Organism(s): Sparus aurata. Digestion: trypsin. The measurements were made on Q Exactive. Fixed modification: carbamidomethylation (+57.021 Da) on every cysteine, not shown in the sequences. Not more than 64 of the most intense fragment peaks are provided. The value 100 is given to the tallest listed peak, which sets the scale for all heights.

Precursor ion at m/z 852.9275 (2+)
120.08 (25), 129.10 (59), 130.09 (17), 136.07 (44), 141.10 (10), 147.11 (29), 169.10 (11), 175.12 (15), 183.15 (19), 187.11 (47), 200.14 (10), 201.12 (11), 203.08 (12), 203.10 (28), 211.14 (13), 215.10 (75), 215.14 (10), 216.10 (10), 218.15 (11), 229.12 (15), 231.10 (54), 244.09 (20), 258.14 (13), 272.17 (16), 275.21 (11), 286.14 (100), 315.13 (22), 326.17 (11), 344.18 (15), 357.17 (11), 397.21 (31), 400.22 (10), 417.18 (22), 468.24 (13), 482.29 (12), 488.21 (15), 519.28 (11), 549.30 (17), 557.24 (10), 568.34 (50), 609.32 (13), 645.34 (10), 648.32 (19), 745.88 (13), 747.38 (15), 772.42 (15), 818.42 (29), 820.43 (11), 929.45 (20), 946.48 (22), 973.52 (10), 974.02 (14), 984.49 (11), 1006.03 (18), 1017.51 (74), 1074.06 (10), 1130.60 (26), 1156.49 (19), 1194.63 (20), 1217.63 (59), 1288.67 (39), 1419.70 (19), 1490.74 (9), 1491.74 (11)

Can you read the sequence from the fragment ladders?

The precursor ion at m/z 852.9275 carries charge 2+, so its neutral mass is 1703.840 Da.

The y ions, taken from the C-terminus, build up from water plus a proton (19.018):
y1 147.11: +128.09 = K
y2 275.21: +128.10 = K
y4 519.28: +244.07 = possibly D + E, or M(+15.99) + P
y5 648.32: +129.04 = E
y6 747.38: +99.06 = V
y7 818.42: +71.04 = A
y8 946.48: +128.06 = Q
y9 1017.51: +71.03 = A
y10 1130.60: +113.09 = L/I
y11 1217.63: +87.03 = S
y12 1288.67: +71.04 = A
y13 1419.70: +131.03 = M
y14 1490.74: +71.04 = A
The whole peptide (MH+) lies 214.11 above the last y ion, matching possibly D + V

b series, N-terminal end first, starting from the mass of a proton (1.007):
b2 215.10: +214.09 = possibly D + V
b3 286.14: +71.04 = A
b4 417.18: +131.04 = M
b5 488.21: +71.03 = A

Reading, N- to C-terminus: <214.09>AMASLAQAVE<244.07>KK (unresolved stretches are given as masses). Any L could be I.

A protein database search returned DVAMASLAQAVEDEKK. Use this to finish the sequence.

214.09 Da is DV, whose residues add up to 214.095.
244.07 Da is DE, whose residues add up to 244.070.
Peptide mass: 1703.840 Da (calculated).

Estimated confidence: high, 99%
Peak labels: [(147.11, "y1"), (275.21, "y2"), (519.28, "y4"), (648.32, "y5"), (747.38, "y6"), (818.42, "y7"), (946.48, "y8"), (1017.51, "y9"), (1130.60, "y10"), (1217.63, "y11"), (609.32, "y11^2"), (1288.67, "y12"), (1419.70, "y13"), (1490.74, "y14"), (745.88, "y14^2"), (215.10, "b2"), (286.14, "b3"), (417.18, "b4"), (488.21, "b5"), (129.10, "y1-18"), (130.09, "y1-17"), (929.45, "y8-17"), (557.24, "b6-18"), (187.11, "a2"), (258.14, "a3"), (201.12, "internal SL"), (203.08, "internal AM"), (229.12, "internal VE"), (400.22, "internal SLAQ"), (1491.74, "y14 M+1")]